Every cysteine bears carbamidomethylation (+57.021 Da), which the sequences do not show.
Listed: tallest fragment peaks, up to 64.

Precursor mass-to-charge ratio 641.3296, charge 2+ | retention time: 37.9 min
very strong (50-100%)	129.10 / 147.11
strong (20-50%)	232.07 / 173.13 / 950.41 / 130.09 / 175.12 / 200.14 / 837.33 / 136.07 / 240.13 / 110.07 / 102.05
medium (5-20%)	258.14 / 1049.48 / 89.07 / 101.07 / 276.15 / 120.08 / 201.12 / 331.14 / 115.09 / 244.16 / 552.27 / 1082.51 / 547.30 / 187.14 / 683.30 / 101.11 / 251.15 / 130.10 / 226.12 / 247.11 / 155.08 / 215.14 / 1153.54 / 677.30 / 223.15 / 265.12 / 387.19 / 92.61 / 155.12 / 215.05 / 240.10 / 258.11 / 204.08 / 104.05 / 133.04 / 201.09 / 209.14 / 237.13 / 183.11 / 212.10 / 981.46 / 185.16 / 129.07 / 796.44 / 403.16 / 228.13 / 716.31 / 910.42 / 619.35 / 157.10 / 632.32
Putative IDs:
1. KATANIMFEEK 0.99
Molecular formula: C56H92N14O18S
Error: +0.9 ppm
Explained intensity: 40%
Cleavages seen: 8 of 10
Taxon: Sparus aurata
Observed mass: 1280.645 Da
Peaks accounted for: 101.11 = a1, 102.05 = imm E, 104.05 = imm M, 120.08 = imm F, 129.10 = y1-H2O, 130.09 = y1-NH3, 147.11 = y1, 183.11 = b2-NH3, 200.14 = b2, 258.14 = y2-H2O, 276.15 = y2, 387.19 = y3-H2O, 552.27 = y4, 632.32 = p-H2O(2+), 683.30 = y5, 910.42 = y7, 981.46 = y8, 1082.51 = y9, 1153.54 = y10

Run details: In terms of species, the sample is from Sparus aurata. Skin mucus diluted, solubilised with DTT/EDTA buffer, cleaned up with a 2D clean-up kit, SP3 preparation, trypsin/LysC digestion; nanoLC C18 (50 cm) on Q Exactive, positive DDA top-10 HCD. enzyme=trypsin. These spectra were measured on Q Exactive.